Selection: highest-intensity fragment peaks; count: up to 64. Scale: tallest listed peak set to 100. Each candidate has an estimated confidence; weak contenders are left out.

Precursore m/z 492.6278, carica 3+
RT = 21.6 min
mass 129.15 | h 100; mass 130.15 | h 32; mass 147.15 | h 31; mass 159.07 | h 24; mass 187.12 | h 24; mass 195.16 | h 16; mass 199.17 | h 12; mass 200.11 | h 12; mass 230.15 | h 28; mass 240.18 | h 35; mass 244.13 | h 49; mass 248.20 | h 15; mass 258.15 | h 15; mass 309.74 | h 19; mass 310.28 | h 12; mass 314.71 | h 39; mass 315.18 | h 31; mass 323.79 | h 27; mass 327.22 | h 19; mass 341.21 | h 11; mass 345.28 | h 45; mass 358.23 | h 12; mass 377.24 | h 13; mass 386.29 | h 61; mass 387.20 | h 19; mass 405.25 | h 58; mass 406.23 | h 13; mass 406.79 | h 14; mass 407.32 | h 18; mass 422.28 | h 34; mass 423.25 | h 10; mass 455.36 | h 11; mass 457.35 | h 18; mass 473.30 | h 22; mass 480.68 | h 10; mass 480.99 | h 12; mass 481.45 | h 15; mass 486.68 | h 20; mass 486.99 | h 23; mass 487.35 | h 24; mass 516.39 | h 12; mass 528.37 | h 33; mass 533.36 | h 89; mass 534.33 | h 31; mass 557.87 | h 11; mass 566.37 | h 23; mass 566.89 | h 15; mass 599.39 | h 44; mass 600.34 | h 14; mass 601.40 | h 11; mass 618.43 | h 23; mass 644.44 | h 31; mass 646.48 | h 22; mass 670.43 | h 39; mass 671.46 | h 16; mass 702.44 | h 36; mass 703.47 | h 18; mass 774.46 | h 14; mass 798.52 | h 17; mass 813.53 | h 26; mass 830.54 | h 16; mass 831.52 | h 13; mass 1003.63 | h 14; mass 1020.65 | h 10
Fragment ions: 129.15 a1 or y1-H2O; 147.15 y1; 230.15 a2 or y2-H2O; 240.18 b2-H2O; 248.20 y2; 258.15 b2; 315.18 y8 3+; 323.79 b5 2+; 327.22 y3-H2O; 345.28 y3; 358.23 y9 3+; 377.24 a3; 405.25 b3; 406.23 b3 isotope; 455.36 y4-H2O; 473.30 y4; 486.99 prec-H2O 3+; 533.36 b4; 534.33 b4 isotope; 566.37 b9 2+; 601.40 y5; 618.43 a5; 646.48 b5; 702.44 y6; 703.47 y6 isotope; 774.46 b6; 830.54 y7; 1003.63 b8
Best match: RTFKIQTQKPTK (confidence 0.99)
Mods: none
Formula: C66H114N20O18
Calculated monoisotopic mass: 1474.8620 Da
Bonds covered: 10 of 11
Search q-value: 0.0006
Protein: Small ribosomal subunit protein uS3c (rps3, Q08365)
Organism: Chlamydomonas reinhardtii
Observed mass: 1474.862 Da
Order not shown by the fragments: R1-T2

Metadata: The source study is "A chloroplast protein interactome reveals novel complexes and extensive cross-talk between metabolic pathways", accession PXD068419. The biological material was derived from Chlamydomonas reinhardtii. Sample conditions: material: cells; genotype: expressing Venus-3xFLAG-tagged chloroplast protein; treatment: anti-FLAG affinity purification; medium: TP medium, air bubbling, 150 umol photons m-2 s-1 light; extract: FLAG pull-down eluate, in-gel tryptic digest. The digestion used trypsin. Measurements were performed with Orbitrap Fusion Lumos as the instrument. Fragment tolerance: 0.5 m/z.